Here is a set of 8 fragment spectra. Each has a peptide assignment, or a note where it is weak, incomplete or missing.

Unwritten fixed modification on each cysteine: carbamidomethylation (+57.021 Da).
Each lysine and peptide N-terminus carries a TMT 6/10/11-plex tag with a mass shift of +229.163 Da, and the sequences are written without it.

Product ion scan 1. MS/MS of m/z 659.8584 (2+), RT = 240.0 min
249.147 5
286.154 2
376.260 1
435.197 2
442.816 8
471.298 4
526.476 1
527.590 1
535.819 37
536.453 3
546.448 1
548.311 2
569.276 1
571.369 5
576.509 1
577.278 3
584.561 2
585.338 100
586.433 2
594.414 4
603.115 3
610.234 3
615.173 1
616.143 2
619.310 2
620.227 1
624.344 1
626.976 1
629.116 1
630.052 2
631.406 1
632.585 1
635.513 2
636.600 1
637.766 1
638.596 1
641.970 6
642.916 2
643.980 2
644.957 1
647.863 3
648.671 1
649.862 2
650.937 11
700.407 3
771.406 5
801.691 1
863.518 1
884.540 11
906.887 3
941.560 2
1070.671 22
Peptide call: EVLEALGEVM
Confidence in the match: 0.85
Precursor mass error: -2.3 ppm
Bonds covered: 4 of 9
Peak assignments:
884.540  b6
571.369  b3
700.407  b4
435.197  y4
619.310  y6
941.560  b7

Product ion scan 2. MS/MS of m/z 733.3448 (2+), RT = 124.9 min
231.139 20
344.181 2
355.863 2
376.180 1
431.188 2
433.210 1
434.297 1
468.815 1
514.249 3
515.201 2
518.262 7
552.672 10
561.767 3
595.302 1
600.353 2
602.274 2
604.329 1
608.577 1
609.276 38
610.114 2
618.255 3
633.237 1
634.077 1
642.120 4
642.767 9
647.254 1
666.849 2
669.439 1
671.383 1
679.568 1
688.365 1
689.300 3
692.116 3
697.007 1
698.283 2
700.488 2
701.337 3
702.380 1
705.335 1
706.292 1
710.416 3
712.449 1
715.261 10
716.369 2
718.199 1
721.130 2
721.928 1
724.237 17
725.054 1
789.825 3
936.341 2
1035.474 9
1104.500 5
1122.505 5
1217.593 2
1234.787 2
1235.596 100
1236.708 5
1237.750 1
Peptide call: DSSQSSDVSLPD
Confidence in the match: 0.65
Peak assignments:
1235.596  b10
1035.474  b8
1122.505  b9
1104.500  b9-H2O
716.369  b5-H2O
344.181  y3
1217.593  b10-H2O

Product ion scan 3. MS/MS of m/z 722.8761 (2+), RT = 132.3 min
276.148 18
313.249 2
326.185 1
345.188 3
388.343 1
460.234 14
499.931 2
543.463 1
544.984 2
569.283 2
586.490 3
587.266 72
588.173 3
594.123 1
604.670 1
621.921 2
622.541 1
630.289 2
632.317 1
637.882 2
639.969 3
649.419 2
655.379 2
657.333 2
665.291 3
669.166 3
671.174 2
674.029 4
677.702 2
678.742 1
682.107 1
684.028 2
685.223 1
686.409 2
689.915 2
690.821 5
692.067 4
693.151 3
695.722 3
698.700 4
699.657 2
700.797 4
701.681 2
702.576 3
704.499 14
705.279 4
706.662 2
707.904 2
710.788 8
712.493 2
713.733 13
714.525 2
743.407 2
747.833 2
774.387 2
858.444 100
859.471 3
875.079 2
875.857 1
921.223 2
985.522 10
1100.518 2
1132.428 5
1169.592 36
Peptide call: DDGIIDPVDTR
Confidence in the match: 0.95
Precursor mass error: -2.2 ppm
Bonds covered: 5 of 10
Peak assignments:
858.444  b6
1169.592  b9
460.234  b2
985.522  y9
345.188  b1
743.407  b5
1100.518  y10
569.283  y5-H2O

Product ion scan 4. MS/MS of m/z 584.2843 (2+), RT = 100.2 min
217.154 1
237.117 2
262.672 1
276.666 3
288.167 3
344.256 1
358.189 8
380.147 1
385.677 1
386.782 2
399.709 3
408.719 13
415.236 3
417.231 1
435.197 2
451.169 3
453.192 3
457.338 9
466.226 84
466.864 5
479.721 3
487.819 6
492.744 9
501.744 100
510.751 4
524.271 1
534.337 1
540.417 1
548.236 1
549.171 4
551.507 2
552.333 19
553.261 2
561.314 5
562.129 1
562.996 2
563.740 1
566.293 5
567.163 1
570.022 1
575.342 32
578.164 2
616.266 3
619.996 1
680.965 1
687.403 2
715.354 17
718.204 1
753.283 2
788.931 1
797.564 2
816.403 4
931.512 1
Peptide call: GQHYTDAF
Confidence in the match: 0.95
Precursor mass error: -1.6 ppm
Bonds covered: 6 of 7
Peak assignments:
501.744  b7²⁺
466.226  b6²⁺
715.354  b4
408.719  b5²⁺
492.744  b7-H2O²⁺
358.189  b4²⁺
816.403  b5
616.266  y5
399.709  b5-H2O²⁺
415.236  b2
453.192  y4
237.117  y2
435.197  y4-H2O
380.147  internal YTD

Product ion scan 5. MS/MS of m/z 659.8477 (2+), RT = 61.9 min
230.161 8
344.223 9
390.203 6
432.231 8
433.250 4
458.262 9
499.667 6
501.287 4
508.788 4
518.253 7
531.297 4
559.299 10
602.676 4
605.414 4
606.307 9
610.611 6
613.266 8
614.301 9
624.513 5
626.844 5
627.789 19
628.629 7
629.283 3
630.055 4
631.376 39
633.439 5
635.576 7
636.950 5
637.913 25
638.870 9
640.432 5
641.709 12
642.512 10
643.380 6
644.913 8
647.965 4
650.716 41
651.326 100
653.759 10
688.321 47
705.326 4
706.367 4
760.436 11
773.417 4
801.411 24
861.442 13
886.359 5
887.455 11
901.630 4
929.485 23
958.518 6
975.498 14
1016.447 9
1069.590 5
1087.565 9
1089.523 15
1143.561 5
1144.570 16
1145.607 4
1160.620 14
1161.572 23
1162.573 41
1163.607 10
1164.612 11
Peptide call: NNTEIQSAGR
Confidence in the match: 0.99
Precursor mass error: -2.4 ppm
Bonds covered: 8 of 9
Peak assignments:
651.326  parent-NH3²⁺
688.321  b4
631.376  y6
801.411  b5
929.485  b6
1144.570  b9
975.498  y9
861.442  y8
559.299  b3
1087.565  b8
458.262  b2
344.223  b1
518.253  y5
390.203  y4
1069.590  b8-H2O
531.297  a3

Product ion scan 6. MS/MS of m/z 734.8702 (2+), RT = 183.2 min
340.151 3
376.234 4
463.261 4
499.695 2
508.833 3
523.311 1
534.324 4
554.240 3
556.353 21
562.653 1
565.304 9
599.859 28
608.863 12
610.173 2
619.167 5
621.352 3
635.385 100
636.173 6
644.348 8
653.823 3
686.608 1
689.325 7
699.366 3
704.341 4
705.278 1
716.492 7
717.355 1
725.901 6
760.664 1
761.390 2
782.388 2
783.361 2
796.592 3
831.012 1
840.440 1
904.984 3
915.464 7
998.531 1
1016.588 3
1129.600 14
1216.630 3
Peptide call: GGVDDEITLSAY
Confidence in the match: 0.90
Precursor mass error: -2.5 ppm
Bonds covered: 3 of 11
Peak assignments:
1129.600  b9
915.464  b7
1216.630  b10
340.151  y3
998.531  b8-H2O

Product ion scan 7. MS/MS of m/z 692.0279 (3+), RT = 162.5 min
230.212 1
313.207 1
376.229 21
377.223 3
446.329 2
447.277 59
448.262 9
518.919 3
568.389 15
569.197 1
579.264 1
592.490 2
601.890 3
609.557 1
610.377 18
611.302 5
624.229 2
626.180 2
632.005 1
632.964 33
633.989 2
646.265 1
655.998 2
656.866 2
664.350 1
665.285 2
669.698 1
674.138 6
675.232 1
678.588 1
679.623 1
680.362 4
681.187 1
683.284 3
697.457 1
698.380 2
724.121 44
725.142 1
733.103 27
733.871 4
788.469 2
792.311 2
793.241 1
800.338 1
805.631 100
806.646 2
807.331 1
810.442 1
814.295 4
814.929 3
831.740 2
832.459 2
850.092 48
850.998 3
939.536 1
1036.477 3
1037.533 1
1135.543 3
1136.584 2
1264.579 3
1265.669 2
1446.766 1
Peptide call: ANFETDEVELSYAK
Confidence in the match: 0.70
Peak assignments:
610.377  y3
1264.579  b9
1135.543  b8
1036.477  b7
1037.533  parent²⁺
939.536  y6

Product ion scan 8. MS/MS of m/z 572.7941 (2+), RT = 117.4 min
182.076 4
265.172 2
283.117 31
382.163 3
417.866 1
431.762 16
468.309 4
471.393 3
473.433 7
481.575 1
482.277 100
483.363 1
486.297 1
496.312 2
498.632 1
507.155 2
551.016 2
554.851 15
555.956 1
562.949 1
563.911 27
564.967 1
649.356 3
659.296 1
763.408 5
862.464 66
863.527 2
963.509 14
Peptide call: QQYNVTY
Confidence in the match: 0.99
Precursor mass error: -2.3 ppm
Bonds covered: 5 of 6
Peak assignments:
862.464  b5
963.509  b6
763.408  b4
182.076  y1
649.356  b3
486.297  b2
659.296  y5

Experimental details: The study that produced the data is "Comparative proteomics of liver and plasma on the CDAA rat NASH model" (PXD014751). Sampled organism(s): Rattus norvegicus. Liver homogenised, or plasma depleted of six abundant proteins; SDS denaturation, TCEP/iodoacetamide, acetone precipitation, trypsin/LysC digest, TMT labelling, high-pH reversed-phase fractionation into 8 fractions; nanoLC C18 75 cm, Orbitrap Fusion Lumos SPS-MS3. Experimental condition: strain: Han Wistar (RjHan:WI); time: 12 weeks on diet; diet: CDAA and CSAA animals mixed in one TMT plex. The protease here was trypsin. The instrument was Orbitrap Fusion Lumos, and the fragmentation method was CID.